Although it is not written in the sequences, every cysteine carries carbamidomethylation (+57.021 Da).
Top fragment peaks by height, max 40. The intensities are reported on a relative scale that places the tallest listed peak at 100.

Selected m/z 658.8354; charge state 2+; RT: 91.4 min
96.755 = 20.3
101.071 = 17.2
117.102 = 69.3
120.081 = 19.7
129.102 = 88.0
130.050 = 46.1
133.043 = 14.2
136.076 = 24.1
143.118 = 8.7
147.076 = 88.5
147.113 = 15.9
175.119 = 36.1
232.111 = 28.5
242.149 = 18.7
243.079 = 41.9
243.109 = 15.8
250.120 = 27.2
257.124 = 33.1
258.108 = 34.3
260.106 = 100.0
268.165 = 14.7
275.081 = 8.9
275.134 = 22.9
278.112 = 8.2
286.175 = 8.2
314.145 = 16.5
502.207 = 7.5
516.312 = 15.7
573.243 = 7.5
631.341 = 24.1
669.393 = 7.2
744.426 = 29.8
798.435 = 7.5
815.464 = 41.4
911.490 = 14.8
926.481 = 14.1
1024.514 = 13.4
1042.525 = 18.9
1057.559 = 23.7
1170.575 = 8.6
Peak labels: y1 +Q = 147.076, y2 +Q = 275.134, y4 +KL = 516.312, y5 +D = 631.341, y6 +L = 744.426, y7 +A = 815.464, y9 +NQ = 1057.559, b2 +VC = 260.106, b4 +NQ = 502.207, b5 +A = 573.243, b9 = 1042.525, y1-NH3 = 130.050, y2-H2O = 257.124, y2-NH3 = 258.108, y7-NH3 = 798.435, b9-H2O = 1024.514, a2 = 232.111, int. LQ = 242.149, int. NQ = 243.109, int. CN = 275.081, int. NQA = 314.145, Imm-Q = 101.071, Imm-C(cam) = 133.043
Rank 1: VCNQALDKLQQ - secure, 99%
Chemical formula: C54H93N17O19S
Mass error: +0.6 ppm
Explained intensity: 60%
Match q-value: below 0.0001
Observed mass: 1315.656 Da
Stretches of unproven order: V1-C2, N3-Q4, K8-L9

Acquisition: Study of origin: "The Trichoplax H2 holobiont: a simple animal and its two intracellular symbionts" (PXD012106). Organism: Trichoplax sp. H2. Sample details: material: whole animals. The protease here was trypsin. Run on Q Exactive, fragmented with HCD.